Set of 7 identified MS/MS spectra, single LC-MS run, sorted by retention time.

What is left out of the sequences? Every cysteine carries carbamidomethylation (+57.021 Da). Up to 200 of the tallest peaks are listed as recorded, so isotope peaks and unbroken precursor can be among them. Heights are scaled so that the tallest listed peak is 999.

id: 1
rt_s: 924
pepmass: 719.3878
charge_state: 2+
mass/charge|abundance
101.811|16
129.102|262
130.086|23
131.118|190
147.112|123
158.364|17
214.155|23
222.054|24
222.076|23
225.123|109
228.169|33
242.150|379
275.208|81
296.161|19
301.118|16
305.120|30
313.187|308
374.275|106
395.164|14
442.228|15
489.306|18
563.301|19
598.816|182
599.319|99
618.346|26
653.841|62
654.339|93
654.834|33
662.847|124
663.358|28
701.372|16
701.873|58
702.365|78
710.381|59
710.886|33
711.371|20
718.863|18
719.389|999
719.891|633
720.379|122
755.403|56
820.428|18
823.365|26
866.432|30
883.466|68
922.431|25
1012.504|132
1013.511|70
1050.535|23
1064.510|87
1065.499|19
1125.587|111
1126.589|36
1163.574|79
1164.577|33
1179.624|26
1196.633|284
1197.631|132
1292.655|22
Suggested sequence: LQALEQHEDVKK (99%)
Explained intensity: 86%
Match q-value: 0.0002
Peak annotations: y1 147.11; y2 275.21; y3 374.28; y4 489.31; y5 618.35; y6 755.40; y7 883.47; y7 2+ 442.23; y8 1012.50; y9 1125.59; y9 2+ 563.30; y10 1196.63; y10 2+ 598.82; y11 2+ 662.85; b2 242.15; b3 313.19; b7 820.43; b9 1064.51; b10 1163.57; y1-H2O 129.10; y1-NH3 130.09; y7-NH3 866.43; y10-NH3 1179.62; y11-H2O 2+ 653.84; y11-NH3 2+ 654.34; b2-NH3 225.12; b3-NH3 296.16; a2 214.16; p-H2O 2+ 710.38; p 2+ 719.39; int(VK) 228.17; y10 2+ isotope 599.32; p-H2O 2+ isotope 710.89; p 2+ isotope 719.89; y8 isotope 1013.51; y9 isotope 1126.59; b10 isotope 1164.58; y10 isotope 1197.63

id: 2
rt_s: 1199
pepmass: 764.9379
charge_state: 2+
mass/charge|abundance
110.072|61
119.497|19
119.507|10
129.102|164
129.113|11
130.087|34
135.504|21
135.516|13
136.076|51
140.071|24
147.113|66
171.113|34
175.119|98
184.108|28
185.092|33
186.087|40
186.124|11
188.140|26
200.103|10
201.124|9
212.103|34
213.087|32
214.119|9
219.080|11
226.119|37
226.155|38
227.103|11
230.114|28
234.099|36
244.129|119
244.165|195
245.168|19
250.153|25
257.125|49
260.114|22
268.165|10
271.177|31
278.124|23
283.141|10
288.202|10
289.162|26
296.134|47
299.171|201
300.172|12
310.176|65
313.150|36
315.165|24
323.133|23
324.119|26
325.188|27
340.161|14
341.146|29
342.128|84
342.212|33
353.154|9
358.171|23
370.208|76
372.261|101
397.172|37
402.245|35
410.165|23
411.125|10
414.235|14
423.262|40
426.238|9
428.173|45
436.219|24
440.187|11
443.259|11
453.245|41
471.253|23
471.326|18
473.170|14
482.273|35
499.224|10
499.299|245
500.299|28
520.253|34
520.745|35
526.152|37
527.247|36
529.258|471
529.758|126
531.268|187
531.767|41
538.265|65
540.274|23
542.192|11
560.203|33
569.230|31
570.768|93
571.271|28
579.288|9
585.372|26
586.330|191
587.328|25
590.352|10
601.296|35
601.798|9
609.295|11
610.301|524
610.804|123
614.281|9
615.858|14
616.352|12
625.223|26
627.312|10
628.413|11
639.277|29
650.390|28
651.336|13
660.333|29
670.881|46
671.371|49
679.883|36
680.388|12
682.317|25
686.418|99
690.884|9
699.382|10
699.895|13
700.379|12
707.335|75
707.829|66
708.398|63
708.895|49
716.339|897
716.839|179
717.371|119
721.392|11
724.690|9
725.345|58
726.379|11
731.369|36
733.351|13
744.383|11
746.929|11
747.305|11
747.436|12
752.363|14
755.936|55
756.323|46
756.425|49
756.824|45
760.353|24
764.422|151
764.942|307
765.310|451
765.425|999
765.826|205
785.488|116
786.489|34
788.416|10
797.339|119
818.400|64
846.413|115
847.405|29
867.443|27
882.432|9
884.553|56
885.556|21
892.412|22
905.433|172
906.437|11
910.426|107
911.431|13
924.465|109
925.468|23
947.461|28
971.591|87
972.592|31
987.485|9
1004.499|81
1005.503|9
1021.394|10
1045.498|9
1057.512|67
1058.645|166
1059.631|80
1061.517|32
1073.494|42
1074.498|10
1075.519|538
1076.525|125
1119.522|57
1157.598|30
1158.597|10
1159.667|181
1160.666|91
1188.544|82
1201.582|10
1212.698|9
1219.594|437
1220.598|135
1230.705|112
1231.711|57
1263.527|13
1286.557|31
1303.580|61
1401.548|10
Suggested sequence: IGQATSSVVTNVKPK (99%)
Explained intensity: 20%
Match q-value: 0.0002
Peak annotations: y1 147.11; y2 244.17; y3 372.26; y4 471.33; y5 585.37; y6 686.42; y7 785.49; y8 884.55; y9 971.59; y11 1159.67; y12 1230.71; y12 2+ 615.86; y13 2+ 679.88; y14 2+ 708.40; b2 171.11; b3 299.17; b4 370.21; b5 471.25; b8 744.38; y1-H2O 129.10; y1-NH3 130.09; y2-H2O 226.16; y12-H2O 1212.70; y13-H2O 2+ 670.88; y13-NH3 2+ 671.37; b5-H2O 453.25; b6-H2O 540.27; b7-H2O 627.31; b8-H2O 726.38; a3 271.18; a4 342.21; a5 443.26; p-H2O 2+ 755.94; p-NH3 2+ 756.43; p 2+ 764.94; y2 isotope 245.17; b3 isotope 300.17; y13 2+ isotope 680.39; y14 2+ isotope 708.90; y7 isotope 786.49; y8 isotope 885.56; y9 isotope 972.59; y11 isotope 1160.67; y12 isotope 1231.71

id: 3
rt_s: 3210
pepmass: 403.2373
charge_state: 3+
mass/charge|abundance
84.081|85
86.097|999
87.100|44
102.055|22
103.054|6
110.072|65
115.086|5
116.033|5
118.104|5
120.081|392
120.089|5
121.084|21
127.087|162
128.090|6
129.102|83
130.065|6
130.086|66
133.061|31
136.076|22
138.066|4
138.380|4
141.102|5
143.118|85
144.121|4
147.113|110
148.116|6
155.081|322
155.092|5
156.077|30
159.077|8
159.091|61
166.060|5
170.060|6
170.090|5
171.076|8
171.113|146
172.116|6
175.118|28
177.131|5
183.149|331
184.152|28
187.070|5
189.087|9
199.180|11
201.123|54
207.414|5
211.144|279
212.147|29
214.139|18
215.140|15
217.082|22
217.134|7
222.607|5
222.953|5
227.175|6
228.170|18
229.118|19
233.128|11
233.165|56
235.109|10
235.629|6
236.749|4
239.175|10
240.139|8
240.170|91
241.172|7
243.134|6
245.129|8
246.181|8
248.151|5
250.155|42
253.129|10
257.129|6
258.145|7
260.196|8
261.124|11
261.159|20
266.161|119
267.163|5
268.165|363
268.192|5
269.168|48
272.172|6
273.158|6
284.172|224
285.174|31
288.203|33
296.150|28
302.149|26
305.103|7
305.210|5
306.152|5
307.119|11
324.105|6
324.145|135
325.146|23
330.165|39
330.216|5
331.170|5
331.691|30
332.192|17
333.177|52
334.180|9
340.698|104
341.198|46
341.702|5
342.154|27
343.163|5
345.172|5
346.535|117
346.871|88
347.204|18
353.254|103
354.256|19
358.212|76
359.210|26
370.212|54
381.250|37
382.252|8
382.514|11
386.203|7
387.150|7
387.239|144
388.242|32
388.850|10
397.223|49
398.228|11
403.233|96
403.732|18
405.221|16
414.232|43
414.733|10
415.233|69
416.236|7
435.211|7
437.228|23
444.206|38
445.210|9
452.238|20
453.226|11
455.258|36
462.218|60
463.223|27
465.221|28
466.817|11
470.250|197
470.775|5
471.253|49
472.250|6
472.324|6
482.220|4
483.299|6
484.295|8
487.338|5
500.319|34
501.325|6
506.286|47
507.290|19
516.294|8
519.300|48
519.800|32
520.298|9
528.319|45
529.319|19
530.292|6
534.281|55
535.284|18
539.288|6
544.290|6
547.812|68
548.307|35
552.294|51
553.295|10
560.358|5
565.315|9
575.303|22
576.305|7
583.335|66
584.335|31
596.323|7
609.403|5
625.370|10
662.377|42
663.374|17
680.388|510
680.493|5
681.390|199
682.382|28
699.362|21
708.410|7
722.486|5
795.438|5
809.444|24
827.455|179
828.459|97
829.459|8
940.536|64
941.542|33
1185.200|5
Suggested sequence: IGPLFPLWHK (99%)
Explained intensity: 79%
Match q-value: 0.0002
Peak annotations: y1 147.11; y2 284.17; y3 470.25; y3 2+ 235.63; y4 583.34; y5 680.39; y5 2+ 340.70; y6 827.46; y6 2+ 414.23; y7 940.54; y7 2+ 470.78; y8 2+ 519.30; y8 3+ 346.54; y9 2+ 547.81; b2 171.11; b3 268.17; b4 381.25; b5 528.32; b6 625.37; y1-H2O 129.10; y1-NH3 130.09; y2-H2O 266.16; y3-H2O 452.24; y3-NH3 453.23; b3-H2O 250.16; a2 143.12; a3 240.17; a4 353.25; int(GP-CO) 127.09; int(GP) 155.08; int(PL-CO) 183.15; int(PL) 211.14; int(FP-CO) 217.13; int(LF-CO) 233.17; int(FP) 245.13; int(LF) 261.16; int(WH-CO) 296.15; int(WH) 324.15; int(PLF) 358.21; int(PLW) 397.22; int(GPLF) 415.23; int(LWH) 437.23; int(PLWH) 534.28; int(FPLW) 544.29; imm K-NH3 84.08; imm L/I 86.10; imm H 110.07; imm F 120.08; imm W 159.09; imm L/I isotope 87.10; imm F isotope 121.08; int(GP-CO) isotope 128.09; a2 isotope 144.12; y1 isotope 148.12; b2 isotope 172.12; int(PL-CO) isotope 184.15; int(PL) isotope 212.15; a3 isotope 241.17; y2-H2O isotope 267.16; b3 isotope 269.17; y2 isotope 285.17; int(WH) isotope 325.15; y5 2+ isotope 341.20; y5 2+ 2nd isotope 341.70; y8 3+ isotope 346.87; y8 3+ 2nd isotope 347.20; a4 isotope 354.26; b4 isotope 382.25; int(PLW) isotope 398.23; y6 2+ isotope 414.73; int(GPLF) isotope 416.24; y3 isotope 471.25; y8 2+ isotope 519.80; y8 2+ 2nd isotope 520.30; b5 isotope 529.32; int(PLWH) isotope 535.28; y4 isotope 584.34; y5 isotope 681.39; y6 isotope 828.46; y6 2nd isotope 829.46; y7 isotope 941.54

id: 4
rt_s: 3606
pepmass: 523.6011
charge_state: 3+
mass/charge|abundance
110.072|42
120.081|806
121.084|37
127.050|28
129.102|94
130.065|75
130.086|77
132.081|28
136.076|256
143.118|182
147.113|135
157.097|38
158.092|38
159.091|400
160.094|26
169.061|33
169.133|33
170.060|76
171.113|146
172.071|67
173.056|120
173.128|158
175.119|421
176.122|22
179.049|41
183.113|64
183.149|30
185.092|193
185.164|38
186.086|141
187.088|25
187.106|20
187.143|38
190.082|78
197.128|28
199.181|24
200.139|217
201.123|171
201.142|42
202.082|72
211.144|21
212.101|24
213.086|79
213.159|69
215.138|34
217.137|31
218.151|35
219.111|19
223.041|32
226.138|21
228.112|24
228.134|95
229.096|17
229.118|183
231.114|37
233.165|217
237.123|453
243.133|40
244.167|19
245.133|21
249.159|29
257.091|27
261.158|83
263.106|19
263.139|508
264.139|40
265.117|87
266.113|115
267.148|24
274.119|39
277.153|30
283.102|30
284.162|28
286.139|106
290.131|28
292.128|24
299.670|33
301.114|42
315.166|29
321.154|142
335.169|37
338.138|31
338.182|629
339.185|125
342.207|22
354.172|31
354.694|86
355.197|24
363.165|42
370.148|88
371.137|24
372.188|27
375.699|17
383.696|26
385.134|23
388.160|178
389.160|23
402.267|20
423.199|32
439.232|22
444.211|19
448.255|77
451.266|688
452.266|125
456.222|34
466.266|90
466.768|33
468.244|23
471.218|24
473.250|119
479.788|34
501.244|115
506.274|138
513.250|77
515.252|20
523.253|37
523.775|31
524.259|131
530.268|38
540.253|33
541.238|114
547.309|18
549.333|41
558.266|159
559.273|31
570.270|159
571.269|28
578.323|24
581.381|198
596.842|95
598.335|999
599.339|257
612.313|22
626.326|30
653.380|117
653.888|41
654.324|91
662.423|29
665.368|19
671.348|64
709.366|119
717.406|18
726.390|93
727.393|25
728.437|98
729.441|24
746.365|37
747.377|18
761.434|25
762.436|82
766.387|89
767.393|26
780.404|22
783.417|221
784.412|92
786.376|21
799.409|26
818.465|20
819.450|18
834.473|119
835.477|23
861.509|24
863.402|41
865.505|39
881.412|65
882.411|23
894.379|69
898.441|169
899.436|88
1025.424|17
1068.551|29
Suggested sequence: WSNIGLDGQFIYR (99%)
Explained intensity: 59%
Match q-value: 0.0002
Peak annotations: y1 175.12; y2 338.18; y3 451.27; y3 2+ 226.14; y4 598.34; y4 2+ 299.67; y5 726.39; y6 783.42; y7 898.44; y9 1068.55; b2 274.12; b3 388.16; b4 501.24; b5 558.27; b6 671.35; b7 786.38; y1-NH3 158.09; y2-NH3 321.15; y5-NH3 709.37; y6-NH3 766.39; y6-NH3 2+ 383.70; y7-NH3 881.41; b3-H2O 370.15; b3-NH3 371.14; b5-H2O 540.25; b5-NH3 541.24; b6-NH3 654.32; a4 473.25; a5 530.27; int(IG-CO) 143.12; int(IG) 171.11; int(DG) 173.06; int(GQ) 186.09; int(NI-CO) 200.14; int(LD-CO) 201.12; int(SN) 202.08; int(NI) 228.13; int(LD) 229.12; int(FI-CO) 233.17; int(IY-CO) 249.16; int(FI) 261.16; int(IY) 277.15; int(GLD) 286.14; int(DGQ) 301.11; int(SNI) 315.17; int(SNIG) 372.19; imm F 120.08; imm Y 136.08; imm W 159.09; imm F isotope 121.08; imm W isotope 160.09; y1 isotope 176.12; int(GQ) isotope 187.09; int(NI-CO) isotope 201.14; y2 isotope 339.19; b3 isotope 389.16; y3 isotope 452.27; b5 isotope 559.27; y4 isotope 599.34; y5 isotope 727.39; y6-NH3 isotope 767.39; y7-NH3 isotope 882.41

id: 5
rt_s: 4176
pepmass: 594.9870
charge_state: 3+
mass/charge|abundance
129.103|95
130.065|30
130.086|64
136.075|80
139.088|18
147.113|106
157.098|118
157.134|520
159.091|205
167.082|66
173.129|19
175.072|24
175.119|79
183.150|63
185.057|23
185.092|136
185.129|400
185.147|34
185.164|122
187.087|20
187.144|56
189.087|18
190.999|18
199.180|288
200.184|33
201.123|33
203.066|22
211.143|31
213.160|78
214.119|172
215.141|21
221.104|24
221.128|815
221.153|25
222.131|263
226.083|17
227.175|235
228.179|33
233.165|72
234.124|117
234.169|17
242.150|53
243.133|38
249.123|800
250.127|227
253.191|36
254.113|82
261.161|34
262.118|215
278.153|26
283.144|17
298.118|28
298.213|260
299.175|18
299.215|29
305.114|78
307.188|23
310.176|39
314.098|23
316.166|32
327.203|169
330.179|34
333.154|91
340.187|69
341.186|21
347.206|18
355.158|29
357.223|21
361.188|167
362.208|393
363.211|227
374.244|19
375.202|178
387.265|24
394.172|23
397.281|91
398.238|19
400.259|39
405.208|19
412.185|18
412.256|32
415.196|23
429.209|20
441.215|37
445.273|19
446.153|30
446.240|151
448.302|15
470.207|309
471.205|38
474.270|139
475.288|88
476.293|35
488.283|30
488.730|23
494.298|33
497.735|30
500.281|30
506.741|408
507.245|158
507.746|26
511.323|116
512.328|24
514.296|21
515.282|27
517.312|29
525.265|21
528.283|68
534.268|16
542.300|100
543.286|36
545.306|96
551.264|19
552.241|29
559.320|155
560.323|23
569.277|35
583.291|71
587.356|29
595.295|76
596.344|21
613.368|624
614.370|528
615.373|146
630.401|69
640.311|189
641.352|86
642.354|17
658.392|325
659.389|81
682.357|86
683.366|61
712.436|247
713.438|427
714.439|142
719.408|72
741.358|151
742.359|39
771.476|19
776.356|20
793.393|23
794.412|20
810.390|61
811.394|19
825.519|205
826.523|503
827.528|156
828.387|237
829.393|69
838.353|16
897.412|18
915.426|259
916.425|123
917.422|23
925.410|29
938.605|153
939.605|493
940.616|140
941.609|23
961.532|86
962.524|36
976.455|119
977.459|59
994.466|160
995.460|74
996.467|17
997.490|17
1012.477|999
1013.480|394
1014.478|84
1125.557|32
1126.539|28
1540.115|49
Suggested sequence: ALLVNFIPSSTGICYK (99%)
Explained intensity: 35%
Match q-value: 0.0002
Peak annotations: y1 147.11; y2 310.18; y3 470.21; y4 583.29; y5 640.31; y6 741.36; y7 828.39; y8 915.43; y9 1012.48; y9 2+ 506.74; y10 1125.56; b2 185.13; b3 298.21; b4 397.28; b5 511.32; b6 658.39; b7 771.48; y1-H2O 129.10; y1-NH3 130.09; y8-H2O 897.41; y9-H2O 994.47; y9-H2O 2+ 497.74; b5-NH3 494.30; a2 157.13; a6 630.40; int(LVN) 327.20; int(VNF) 361.19; int(NFI) 375.20; int(LVNF) 474.27; imm Y 136.08; b3 isotope 299.22; y9 2+ isotope 507.25; y9 2+ 2nd isotope 507.75; b5 isotope 512.33; y6 isotope 742.36; y7 isotope 829.39; y8 isotope 916.43; y8 2nd isotope 917.42; y9 isotope 1013.48; y9 2nd isotope 1014.48
Likely also present: TFLIVPELVR, charge 2, m/z 593.86; its peaks: y1 175.12; b2 249.12; b3 362.21; b4 475.29; y5 613.37; y6 712.44; y7 825.52; y8 938.61

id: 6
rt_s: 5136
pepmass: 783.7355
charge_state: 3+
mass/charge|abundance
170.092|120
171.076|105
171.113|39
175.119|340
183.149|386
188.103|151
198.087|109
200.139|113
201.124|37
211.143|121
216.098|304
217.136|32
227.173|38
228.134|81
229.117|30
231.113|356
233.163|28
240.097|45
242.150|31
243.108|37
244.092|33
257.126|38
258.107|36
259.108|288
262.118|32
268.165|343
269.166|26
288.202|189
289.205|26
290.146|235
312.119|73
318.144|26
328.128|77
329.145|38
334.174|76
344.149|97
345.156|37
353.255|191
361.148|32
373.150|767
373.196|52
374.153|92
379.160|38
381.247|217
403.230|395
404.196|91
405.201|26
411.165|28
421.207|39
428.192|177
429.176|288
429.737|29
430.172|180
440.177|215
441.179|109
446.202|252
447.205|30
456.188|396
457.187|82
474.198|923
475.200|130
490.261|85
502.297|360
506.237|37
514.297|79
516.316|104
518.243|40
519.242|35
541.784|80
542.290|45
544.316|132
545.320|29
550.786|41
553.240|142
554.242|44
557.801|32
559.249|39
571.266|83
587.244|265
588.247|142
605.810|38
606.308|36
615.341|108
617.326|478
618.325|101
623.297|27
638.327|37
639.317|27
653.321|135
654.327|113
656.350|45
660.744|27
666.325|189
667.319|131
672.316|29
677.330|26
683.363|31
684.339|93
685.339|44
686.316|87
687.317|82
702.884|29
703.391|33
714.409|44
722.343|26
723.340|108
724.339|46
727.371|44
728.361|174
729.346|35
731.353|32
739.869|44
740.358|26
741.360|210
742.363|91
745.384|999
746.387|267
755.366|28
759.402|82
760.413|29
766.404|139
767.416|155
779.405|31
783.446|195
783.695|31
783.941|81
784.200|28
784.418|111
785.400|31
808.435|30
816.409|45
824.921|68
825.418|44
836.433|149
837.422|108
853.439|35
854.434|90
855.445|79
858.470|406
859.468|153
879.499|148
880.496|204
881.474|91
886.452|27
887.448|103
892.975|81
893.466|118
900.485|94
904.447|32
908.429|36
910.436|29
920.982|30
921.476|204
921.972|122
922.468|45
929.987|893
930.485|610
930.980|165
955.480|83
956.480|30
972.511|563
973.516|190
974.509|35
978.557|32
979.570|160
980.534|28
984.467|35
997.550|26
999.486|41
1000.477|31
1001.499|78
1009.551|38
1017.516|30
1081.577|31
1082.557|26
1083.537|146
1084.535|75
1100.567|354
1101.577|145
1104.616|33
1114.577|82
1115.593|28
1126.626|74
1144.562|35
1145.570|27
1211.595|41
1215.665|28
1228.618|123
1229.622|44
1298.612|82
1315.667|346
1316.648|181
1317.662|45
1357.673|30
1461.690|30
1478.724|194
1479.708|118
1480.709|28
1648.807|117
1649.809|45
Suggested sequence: QFNTPIGLYSQQNIQDVLDR (99%)
Explained intensity: 60%
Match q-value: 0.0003
Peak annotations: y1 175.12; y2 290.15; y3 403.23; y4 502.30; y5 617.33; y6 745.38; y6 2+ 373.20; y7 858.47; y7 2+ 429.74; y8 972.51; y9 1100.57; y9 2+ 550.79; y10 1228.62; y11 1315.67; y12 1478.72; y12 2+ 739.87; y14 1648.81; y14 2+ 824.92; y15 2+ 881.47; y16 2+ 929.99; y6-H2O 727.37; y6-NH3 728.36; y8-NH3 955.48; y9-H2O 1082.56; y9-NH3 1083.54; y9-H2O 2+ 541.78; y10-NH3 1211.60; y10-H2O 2+ 605.81; y12-NH3 1461.69; y12-NH3 2+ 731.35; y14-NH3 2+ 816.41; y16-H2O 2+ 920.98; y16-NH3 2+ 921.48; b2-NH3 259.11; b3-NH3 373.15; b4-NH3 474.20; b6-NH3 684.34; b7-NH3 741.36; b8-NH3 854.43; b9-NH3 1017.52; int(IG) 171.11; int(PI-CO) 183.15; int(NT-CO) 188.10; int(NT-H2O) 198.09; int(NI-CO) 200.14; int(LD-CO) 201.12; int(PI) 211.14; int(NT) 216.10; int(NI) 228.13; int(LD) 229.12; int(IQ) 242.15; int(QN) 243.11; int(QD) 244.09; int(QQ) 257.13; int(FN) 262.12; int(PIG) 268.17; int(GLY) 334.17; int(YSQ-H2O) 361.15; int(YSQ) 379.16; int(PIGL) 381.25; int(GLYS) 421.21; int(PIGLY) 544.32; int(PIG) isotope 269.17; b3-NH3 isotope 374.15; b4-NH3 isotope 475.20; y9-H2O 2+ isotope 542.29; int(PIGLY) isotope 545.32; y10-H2O 2+ isotope 606.31; y5 isotope 618.33; b6-NH3 isotope 685.34; b7-NH3 isotope 742.36; y6 isotope 746.39; y14 2+ isotope 825.42; y7 isotope 859.47; y16-NH3 2+ isotope 921.97; y16-NH3 2+ 2nd isotope 922.47; y16 2+ isotope 930.49; y16 2+ 2nd isotope 930.98; y8-NH3 isotope 956.48; y8 isotope 973.52; y9-NH3 isotope 1084.54; y9 isotope 1101.58; y10 isotope 1229.62; y14 isotope 1649.81

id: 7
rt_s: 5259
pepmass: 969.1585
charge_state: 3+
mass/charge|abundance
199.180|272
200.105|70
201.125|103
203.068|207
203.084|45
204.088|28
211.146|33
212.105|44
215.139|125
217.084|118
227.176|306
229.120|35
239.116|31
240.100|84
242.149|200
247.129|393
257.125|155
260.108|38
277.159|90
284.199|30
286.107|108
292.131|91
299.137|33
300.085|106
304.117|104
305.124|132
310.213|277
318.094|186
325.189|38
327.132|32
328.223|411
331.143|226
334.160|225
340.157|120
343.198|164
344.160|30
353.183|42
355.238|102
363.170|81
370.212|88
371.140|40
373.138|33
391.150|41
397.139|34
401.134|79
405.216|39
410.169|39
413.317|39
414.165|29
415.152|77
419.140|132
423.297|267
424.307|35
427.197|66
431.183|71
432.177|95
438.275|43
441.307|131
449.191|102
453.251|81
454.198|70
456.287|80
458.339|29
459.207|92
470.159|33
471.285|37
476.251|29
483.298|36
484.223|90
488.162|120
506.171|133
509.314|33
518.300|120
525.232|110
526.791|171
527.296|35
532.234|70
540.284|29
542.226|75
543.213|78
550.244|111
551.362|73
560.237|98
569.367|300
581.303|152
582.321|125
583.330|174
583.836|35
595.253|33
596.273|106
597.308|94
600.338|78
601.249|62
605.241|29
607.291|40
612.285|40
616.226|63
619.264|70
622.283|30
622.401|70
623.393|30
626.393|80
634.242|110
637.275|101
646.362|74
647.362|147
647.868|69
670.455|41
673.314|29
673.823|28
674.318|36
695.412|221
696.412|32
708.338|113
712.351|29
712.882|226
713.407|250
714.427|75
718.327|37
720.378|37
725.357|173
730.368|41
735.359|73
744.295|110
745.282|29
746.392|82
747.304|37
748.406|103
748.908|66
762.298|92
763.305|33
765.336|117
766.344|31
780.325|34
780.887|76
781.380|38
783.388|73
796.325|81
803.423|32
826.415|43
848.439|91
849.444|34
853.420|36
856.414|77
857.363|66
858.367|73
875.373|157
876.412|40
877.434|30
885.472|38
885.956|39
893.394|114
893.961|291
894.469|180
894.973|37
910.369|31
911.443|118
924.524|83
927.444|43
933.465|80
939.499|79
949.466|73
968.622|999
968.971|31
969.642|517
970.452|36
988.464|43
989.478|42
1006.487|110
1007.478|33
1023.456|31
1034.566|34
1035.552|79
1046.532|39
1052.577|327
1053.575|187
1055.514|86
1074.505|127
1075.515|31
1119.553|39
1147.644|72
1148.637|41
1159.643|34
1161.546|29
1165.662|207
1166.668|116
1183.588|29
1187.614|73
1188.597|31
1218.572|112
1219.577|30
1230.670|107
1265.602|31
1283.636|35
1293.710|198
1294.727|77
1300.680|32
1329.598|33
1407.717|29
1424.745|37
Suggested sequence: IITIQGSPNQIQMAQYLLQQSTDSDL (99%)
Explained intensity: 43%
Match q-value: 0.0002
Peak annotations: y2 247.13; y3 334.16; y4 449.19; y5 550.24; y6 637.28; y7 765.34; y8 893.39; y9 1006.49; y10 1119.55; b2 227.18; b3 328.22; b4 441.31; b5 569.37; b6 626.39; b7 713.41; b9 924.52; b10 1052.58; b11 1165.66; b12 1293.71; b13 1424.75; y2-H2O 229.12; y4-H2O 431.18; y5-H2O 532.23; y6-H2O 619.26; y7-H2O 747.30; y8-H2O 875.37; y9-H2O 988.46; y11-NH3 1265.60; b3-H2O 310.21; b4-H2O 423.30; b5-H2O 551.36; b7-H2O 695.41; b10-H2O 1034.57; b10-NH3 1035.55; b11-H2O 1147.64; b13-NH3 1407.72; a2 199.18; a4 413.32; int(STD-H2O) 286.11; int(SPN) 299.14; int(DSD-H2O) 300.09; int(STD) 304.12; int(DSD) 318.09; int(TIQ-H2O) 325.19; int(QMA) 331.14; int(TIQ) 343.20; int(QQS) 344.16; int(LLQ) 355.24; int(AQY) 363.17; int(QIQ) 370.21; int(STDS) 391.15; int(QYL) 405.22; int(TDSD) 419.14; int(SPNQ) 427.20; int(QSTD) 432.18; int(QMAQ) 459.21; int(AQYL) 476.25; int(LLQQ) 483.30; int(QYLL) 518.30; int(PNQIQ) 581.30; int(PNQIQM) 712.35; b7-H2O isotope 696.41; y7 isotope 766.34; b10 isotope 1053.58; b11-H2O isotope 1148.64; b11 isotope 1166.67

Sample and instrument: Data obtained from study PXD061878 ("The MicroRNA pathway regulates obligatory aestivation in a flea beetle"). The sample is from Psylliodes chrysocephalus. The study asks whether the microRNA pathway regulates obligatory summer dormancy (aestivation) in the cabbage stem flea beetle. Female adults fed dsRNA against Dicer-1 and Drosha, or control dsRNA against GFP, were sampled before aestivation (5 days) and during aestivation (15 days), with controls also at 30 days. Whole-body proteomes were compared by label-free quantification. Sample details: material: whole body, adult females (pool of 4). The peptides result from digestion with trypsin. MS instrument: Q Exactive | fragmentation: HCD.